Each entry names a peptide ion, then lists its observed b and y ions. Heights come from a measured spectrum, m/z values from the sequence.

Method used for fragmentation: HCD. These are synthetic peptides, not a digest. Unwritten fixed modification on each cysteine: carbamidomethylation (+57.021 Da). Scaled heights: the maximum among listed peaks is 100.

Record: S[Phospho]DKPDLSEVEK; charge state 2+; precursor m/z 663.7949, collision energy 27
[147.1128]=8 "y1+"
[276.1554]=4 "y2+"
[375.2238]=4 "y3+"
[410.2083]=2 "y7++"
[411.1275]=1 "b3+"
[458.7347]=5 "y8++"
[504.2664]=1 "y4+"
[522.7822]=17 "y9++"
[580.2957]=6 "y10++"
[591.2985]=3 "y5+"
[704.3825]=5 "y6+"
[819.4094]=4 "y7+"
[916.4622]=100 "y8+"
[952.3659]=2 "b8+"

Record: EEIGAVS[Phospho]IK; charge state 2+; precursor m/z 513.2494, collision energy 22
[147.1128]=5 "y1+"
[259.0925]=36 "b2+"
[260.1969]=4 "y2+"
[372.1765]=6 "b3+"
[384.2068]=38 "y7++"
[427.1952]=28 "y3+"
[500.2351]=2 "b5+"
[526.2637]=22 "y4+"
[597.3008]=17 "y5+"
[599.3035]=1 "b6+"
[654.3222]=100 "y6+"
[767.4063]=36 "y7+"
[896.4489]=2 "y8+"

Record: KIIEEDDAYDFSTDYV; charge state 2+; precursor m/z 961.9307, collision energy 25
[242.1863]=6 "b2+"
[281.1496]=100 "y2+"
[355.2704]=24 "b3+"
[396.1765]=11 "y3+"
[484.3130]=14 "b4+"
[497.2242]=21 "y4+"
[584.2562]=29 "y5+"
[596.7720]=23 "b10++"
[613.3555]=17 "b5+"
[670.3063]=25 "b11++"
[713.8223]=33 "b12++"
[728.3825]=18 "b6+"
[731.3246]=42 "y6+"
[821.8596]=86 "b14++"
[843.4094]=35 "b7+"
[846.3516]=9 "y7+"
[903.3912]=34 "b15++"
[914.4465]=56 "b8+"
[1009.4149]=7 "y8+"
[1077.5099]=92 "b9+"
[1192.5369]=81 "b10+"
[1339.6052]=59 "b11+"
[1426.6372]=14 "b12+"

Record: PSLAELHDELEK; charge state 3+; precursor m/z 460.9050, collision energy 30
[147.1128]=42 "y1+"
[185.0921]=35 "b2+"
[276.1554]=15 "y2+"
[298.1761]=9 "b3+"
[369.2133]=8 "b4+"
[374.7030]=7 "b7++"
[385.6876]=34 "y6++"
[389.2395]=8 "y3+"
[432.2165]=11 "b8++"
[442.2296]=40 "y7++"
[496.7378]=43 "b9++"
[498.2558]=24 "b5+"
[506.7509]=16 "y8++"
[518.2820]=15 "y4+"
[542.2695]=65 "y9++"
[553.2798]=8 "b10++"
[598.8115]=54 "y10++"
[611.3399]=10 "b6+"
[617.8011]=6 "b11++"
[633.3090]=60 "y5+"
[642.3275]=100 "y11++"
[770.3679]=52 "y6+"
[883.4520]=27 "y7+"
[992.4683]=8 "b9+"
[1012.4946]=24 "y8+"
[1083.5317]=32 "y9+"

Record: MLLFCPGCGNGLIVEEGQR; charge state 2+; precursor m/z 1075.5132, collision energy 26
[175.1190]=7 "y1+"
[245.1318]=24 "b2+"
[358.2159]=37 "b3+"
[360.1990]=12 "y3+"
[489.2416]=12 "y4+"
[505.2843]=13 "b4+"
[618.2842]=27 "y5+"
[665.3149]=20 "b5+"
[666.3223]=7 "y12++"
[694.8330]=1 "y13++"
[717.3526]=33 "y6+"
[743.3594]=60 "y14++"
[762.3677]=2 "b6+"
[819.3892]=1 "b7+"
[823.3747]=43 "y15++"
[830.4366]=13 "y7+"
[896.9089]=12 "y16++"
[943.5208]=2 "y8+"
[953.4509]=7 "y17++"
[979.4198]=4 "b8+"
[1000.5422]=11 "y9+"
[1114.5851]=4 "y10+"
[1150.4843]=2 "b10+"
[1171.6066]=17 "y11+"
[1320.5897]=2 "b12+"
[1331.6372]=6 "y12+"
[1388.6587]=7 "y13+"
[1433.6738]=4 "b13+"
[1485.7114]=100 "y14+"
[1532.7422]=2 "b14+"
[1645.7421]=17 "y15+"
[1792.8105]=4 "y16+"

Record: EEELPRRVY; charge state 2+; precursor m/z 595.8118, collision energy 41
[182.0812]=30 "y1+"
[259.0925]=100 "b2+"
[345.7059]=22 "y5++"
[388.1351]=30 "b3+"
[402.2480]=45 "y6++"
[437.2507]=25 "y3+"
[455.7407]=60 "b7++"
[466.7693]=30 "y7++"
[505.2749]=30 "b8++"
[531.2905]=25 "y8++"
[690.4045]=18 "y5+"